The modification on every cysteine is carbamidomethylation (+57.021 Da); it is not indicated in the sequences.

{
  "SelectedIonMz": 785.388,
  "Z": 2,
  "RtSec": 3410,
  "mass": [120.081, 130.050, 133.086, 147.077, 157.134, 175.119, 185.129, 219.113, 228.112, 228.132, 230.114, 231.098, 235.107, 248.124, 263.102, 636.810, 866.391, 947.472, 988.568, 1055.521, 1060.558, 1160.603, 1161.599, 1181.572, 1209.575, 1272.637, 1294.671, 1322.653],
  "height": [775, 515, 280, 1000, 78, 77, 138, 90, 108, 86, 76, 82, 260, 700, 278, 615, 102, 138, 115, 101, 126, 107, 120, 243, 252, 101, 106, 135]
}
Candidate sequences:
1) FDFGDGARPFVLTQ, probability 99%
Mods: none; Formula: C73H104N18O21; Theoretical neutral mass: 1568.7623 Da; Taxon: Caulobacter vibrioides; Observed mass: 1568.761 Da; Peptide ends: one end was not made by the enzyme; Stretches of unproven order: F1-D2, G4-D5, G6-R8, P9-V11
Peaks accounted for: 120.081 [Imm-F], 130.050 [y1-17], 147.077 [y1], 230.114 [y2-18], 231.098 [y2-17], 235.107 [a2], 248.124 [y2], 263.102 [b2], 866.391 [b8], 988.568 [y9], 1160.603 [y11], 1161.599 [y11+i], 1181.572 [a11], 1209.575 [b11], 1322.653 [b12]

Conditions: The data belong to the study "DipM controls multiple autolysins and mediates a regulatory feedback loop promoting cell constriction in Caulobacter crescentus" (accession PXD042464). Sample from Caulobacter vibrioides. Recorded for this sample: strain: NA1000 derivative; material: cells; extract: anti-FLAG co-immunoprecipitation after formaldehyde crosslinking. Digestion: trypsin. Instrument: Q Exactive Plus; fragmentation: HCD.